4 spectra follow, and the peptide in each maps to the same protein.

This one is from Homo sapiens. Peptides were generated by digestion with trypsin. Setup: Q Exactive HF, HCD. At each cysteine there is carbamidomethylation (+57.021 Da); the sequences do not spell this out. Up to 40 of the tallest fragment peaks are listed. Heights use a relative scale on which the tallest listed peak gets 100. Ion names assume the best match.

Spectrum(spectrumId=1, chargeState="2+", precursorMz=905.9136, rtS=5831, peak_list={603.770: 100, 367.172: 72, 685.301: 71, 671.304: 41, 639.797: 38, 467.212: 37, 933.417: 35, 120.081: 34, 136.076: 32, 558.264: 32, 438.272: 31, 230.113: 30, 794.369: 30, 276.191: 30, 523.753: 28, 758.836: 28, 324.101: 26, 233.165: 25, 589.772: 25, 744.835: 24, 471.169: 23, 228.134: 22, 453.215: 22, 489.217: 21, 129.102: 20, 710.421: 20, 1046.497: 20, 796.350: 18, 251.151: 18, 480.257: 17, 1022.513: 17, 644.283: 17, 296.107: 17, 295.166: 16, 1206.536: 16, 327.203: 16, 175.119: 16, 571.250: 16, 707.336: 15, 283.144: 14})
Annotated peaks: y2 at 295.17, b2 at 230.11, b3 at 367.17, b4 at 480.26, b8 at 933.42, b8^2+ at 467.21, b9 at 1046.50, b9^2+ at 523.75, b10 at 1206.54, b10^2+ at 603.77, b11^2+ at 685.30, b12^2+ at 758.84, internal HL at 251.15, internal CY-28 at 296.11, internal CY at 324.10, internal CYF at 471.17, Imm-F at 120.08, Imm-Y at 136.08
Putative peptide: TQHLSNDHICYFLY (confidence 99%)

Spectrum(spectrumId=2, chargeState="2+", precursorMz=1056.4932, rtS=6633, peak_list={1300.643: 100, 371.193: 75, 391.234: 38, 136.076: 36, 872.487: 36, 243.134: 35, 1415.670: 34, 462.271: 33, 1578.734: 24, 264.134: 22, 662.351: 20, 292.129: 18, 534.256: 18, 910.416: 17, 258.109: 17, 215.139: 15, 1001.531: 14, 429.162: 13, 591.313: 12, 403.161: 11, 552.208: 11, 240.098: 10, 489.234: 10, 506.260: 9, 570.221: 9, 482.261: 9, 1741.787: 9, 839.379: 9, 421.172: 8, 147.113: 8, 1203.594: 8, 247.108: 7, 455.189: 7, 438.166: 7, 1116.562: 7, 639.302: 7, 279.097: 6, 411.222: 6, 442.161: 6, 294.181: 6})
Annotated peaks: y1 at 147.11, y2 at 294.18, y3 at 391.23, y4 at 462.27, y5 at 591.31, y6 at 662.35, y8 at 872.49, y9 at 1001.53, y10 at 1116.56, y11 at 1203.59, y12 at 1300.64, y13 at 1415.67, y14 at 1578.73, y15 at 1741.79, b2 at 243.13, b3 at 371.19, b4 at 534.26, a2 at 215.14, a4 at 506.26, internal EQ-18 at 240.10, internal EQ at 258.11, internal QY-28 at 264.13, internal YD at 279.10, internal QY at 292.13, internal EQY-18 at 403.16, internal EPIA at 411.22, internal EQY at 421.17, internal PSDE at 429.16, internal YYD at 442.16, internal QYY at 455.19, internal PIAEA at 482.26, internal QYYD at 570.22, internal PSDEPI at 639.30, Imm-Y at 136.08
Putative peptide: LEQYYDPSDEPIAEAPFK (confidence 99%)

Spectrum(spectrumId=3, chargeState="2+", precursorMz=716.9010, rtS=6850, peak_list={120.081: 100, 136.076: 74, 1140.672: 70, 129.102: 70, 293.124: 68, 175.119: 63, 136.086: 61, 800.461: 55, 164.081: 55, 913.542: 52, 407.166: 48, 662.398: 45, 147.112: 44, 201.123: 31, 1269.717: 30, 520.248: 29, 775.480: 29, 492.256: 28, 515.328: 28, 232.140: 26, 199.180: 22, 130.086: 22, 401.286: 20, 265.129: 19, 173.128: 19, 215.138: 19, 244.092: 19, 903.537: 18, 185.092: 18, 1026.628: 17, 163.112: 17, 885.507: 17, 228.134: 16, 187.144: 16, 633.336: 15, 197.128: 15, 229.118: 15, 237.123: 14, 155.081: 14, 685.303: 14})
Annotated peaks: y1 at 175.12, y3 at 401.29, y7 at 800.46, y8 at 913.54, y9 at 1026.63, y10 at 1140.67, y11 at 1269.72, b1 at 164.08, b2 at 293.12, b3 at 407.17, b4 at 520.25, b5 at 633.34, a1 at 136.09, a2 at 265.13, a4 at 492.26, internal DI-28 at 201.12, internal NI at 228.13, internal DI at 229.12, internal EN at 244.09
Putative peptide: (+26.02)-HENIIGINDIIR (confidence 85%)

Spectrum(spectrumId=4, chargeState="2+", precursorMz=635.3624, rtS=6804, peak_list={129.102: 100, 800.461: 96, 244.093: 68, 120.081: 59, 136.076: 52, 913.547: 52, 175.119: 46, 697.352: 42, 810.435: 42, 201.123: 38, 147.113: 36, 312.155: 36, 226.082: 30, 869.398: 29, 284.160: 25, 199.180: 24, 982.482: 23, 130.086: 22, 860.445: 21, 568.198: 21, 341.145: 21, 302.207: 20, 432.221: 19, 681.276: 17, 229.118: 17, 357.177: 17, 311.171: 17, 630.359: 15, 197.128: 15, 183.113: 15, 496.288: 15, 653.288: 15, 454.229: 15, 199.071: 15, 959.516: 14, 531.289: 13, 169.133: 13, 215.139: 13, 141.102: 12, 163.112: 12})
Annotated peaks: y1 at 175.12, y5 at 630.36, y7 at 800.46, y8 at 913.55, b2 at 244.09, b3 at 357.18, b2-18 at 226.08
Putative peptide: ENIIGINDIIR (confidence 99%)

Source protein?
Mitogen-activated protein kinase 1 (MAPK1, P28482).

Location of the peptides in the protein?
HENIIGINDIIR (80-91), ENIIGINDIIR (81-91), TQHLSNDHICYFLY (118-131), LEQYYDPSDEPIAEAPFK (313-330).

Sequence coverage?
Coverage by residue: 44 of 360 (12%).